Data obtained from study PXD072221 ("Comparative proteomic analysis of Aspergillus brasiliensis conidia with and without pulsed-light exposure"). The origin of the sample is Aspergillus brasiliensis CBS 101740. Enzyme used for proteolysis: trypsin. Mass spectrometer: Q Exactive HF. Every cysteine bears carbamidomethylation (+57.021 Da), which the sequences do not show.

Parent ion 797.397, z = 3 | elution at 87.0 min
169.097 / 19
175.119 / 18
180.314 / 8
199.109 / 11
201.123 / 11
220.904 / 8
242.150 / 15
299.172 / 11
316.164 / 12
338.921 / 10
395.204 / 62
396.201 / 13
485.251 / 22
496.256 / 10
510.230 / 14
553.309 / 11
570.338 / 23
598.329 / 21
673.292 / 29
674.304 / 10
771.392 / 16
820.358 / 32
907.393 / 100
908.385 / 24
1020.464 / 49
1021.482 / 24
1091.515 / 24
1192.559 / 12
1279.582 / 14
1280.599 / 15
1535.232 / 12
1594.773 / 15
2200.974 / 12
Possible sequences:
#1 GALWGIPTPAFSTALSFYDGYR: 99%
Modified residues: none | Formula: C114H160N26O31 | Calculated mass: 2389.1743 Da | Cleavages seen: 14 of 21 | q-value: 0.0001 | Species: Aspergillus brasiliensis | Order not fixed by the main ion series: G1-L3, W4-G5, P7-T8, P9-F11, G20-Y21
Fragment assignments: internal-PA = 169.10; y1 = 175.12; internal-PT = 199.11; internal-LS = 201.12; b3 = 242.15; internal-PAF = 316.16; y3 = 395.20; b5 = 485.25; y4 = 510.23; a6 = 570.34; b6 = 598.33; y5 = 673.29; y6 = 820.36; y7 = 907.39; y8 = 1020.46; y9 = 1091.52; y10 = 1192.56; y11 = 1279.58; y14 = 1594.77